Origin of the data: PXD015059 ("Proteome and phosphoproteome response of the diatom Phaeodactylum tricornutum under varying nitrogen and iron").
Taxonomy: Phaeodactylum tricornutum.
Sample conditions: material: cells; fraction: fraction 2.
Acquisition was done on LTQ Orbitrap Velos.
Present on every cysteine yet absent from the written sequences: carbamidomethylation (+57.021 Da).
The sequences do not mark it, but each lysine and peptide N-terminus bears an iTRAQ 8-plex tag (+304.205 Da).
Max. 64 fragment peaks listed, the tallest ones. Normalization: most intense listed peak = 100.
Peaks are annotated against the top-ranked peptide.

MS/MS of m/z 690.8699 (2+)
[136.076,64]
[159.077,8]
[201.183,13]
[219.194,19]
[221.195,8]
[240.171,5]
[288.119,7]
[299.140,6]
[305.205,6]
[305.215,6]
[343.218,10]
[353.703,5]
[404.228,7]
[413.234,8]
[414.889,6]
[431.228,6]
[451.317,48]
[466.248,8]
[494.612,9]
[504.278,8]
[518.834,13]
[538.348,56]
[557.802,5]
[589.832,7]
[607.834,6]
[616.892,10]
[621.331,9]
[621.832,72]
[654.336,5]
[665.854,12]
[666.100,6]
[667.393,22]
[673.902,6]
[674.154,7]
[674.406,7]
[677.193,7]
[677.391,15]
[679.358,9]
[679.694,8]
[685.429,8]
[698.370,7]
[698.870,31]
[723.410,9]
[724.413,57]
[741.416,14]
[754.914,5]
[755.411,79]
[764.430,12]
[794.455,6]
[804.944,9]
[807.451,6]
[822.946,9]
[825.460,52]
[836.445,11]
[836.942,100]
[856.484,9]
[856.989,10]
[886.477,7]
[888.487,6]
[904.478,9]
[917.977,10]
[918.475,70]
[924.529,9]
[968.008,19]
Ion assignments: 136.076 -> imm(Y), 305.215 -> whole tag, 451.317 -> y1, 538.348 -> y2, 698.370 -> y3, 755.411 -> y4, 918.475 -> y5
Candidates:
  GTYGCSK | very high
Chemical formula: C45[13C]14H97N15[15N]2O18S | Calculated mass: 1379.7329 Da | Backbone bonds with an ion: 5 of 6 | Measured neutral mass: 1379.725 Da